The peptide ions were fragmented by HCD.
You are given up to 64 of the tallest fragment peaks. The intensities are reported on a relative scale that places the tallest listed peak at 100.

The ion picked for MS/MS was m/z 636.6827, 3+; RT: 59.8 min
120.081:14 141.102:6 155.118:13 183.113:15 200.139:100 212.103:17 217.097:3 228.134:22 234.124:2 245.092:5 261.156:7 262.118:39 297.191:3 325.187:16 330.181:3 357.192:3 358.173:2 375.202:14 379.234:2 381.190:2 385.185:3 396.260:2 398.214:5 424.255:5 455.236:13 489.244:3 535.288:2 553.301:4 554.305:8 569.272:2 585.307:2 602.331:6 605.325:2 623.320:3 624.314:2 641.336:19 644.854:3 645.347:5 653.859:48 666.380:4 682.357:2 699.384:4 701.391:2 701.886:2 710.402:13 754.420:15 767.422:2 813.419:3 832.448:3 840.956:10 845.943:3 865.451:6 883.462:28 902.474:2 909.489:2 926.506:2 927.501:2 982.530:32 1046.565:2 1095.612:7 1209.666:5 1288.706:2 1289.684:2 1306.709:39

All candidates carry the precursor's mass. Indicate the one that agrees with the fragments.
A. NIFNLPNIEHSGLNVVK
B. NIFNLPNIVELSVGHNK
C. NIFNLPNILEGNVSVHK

NIFNLPNIVELSVGHNK, listed as B. The b and y ion matches total 16 for A, 22 for B and 16 for C.

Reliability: 99%
Peak labels:
mz,ion
120.081,imm. F
200.139,a2
212.103,PN internal
228.134,b2
234.124,FN-CO internal
261.156,y2
262.118,FN internal
325.187,NLP internal
357.192,b3-H2O
358.173,b3-NH3
375.202,b3
381.190,y3-NH3
398.214,y3
424.255,PNIV internal
455.236,y4
489.244,b4
553.301,PNIVE internal
554.305,y5
585.307,b5-NH3
602.331,b5
623.320,y6-H2O
624.314,y6-NH3
641.336,y6
644.854,y12-H2O++
645.347,y12-NH3++
653.859,y12++
666.380,PNIVEL internal
682.357,b6-NH3
699.384,b6
701.391,y13-H2O++
701.886,y13-NH3++
710.402,y13++
754.420,y7
767.422,y14++
813.419,b7
832.448,y15-NH3++
840.956,y15++
865.451,y8-H2O
883.462,y8
909.489,b8-NH3
926.506,b8
982.530,y9
1095.612,y10
1209.666,y11
1288.706,y12-H2O
1289.684,y12-NH3
1306.709,y12